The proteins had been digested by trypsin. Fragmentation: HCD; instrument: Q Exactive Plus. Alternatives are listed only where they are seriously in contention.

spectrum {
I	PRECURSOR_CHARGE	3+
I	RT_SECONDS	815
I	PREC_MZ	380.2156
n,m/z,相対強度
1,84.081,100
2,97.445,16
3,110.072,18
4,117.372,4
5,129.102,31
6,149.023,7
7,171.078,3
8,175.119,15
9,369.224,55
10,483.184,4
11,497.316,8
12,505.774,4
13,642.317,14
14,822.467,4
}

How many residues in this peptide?
Residues: 10.

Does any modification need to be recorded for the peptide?
No, none to report.

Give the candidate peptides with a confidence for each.
* KTSTSHKPPR (99%)

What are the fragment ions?
175.119 y1+
369.224 y3+
497.316 y4+
822.467 y7+
505.774 y9++
642.317 b6+
84.081 Imm-K-NH3
110.072 Imm-H

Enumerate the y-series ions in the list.
y1, y3, y4, y7 and y9.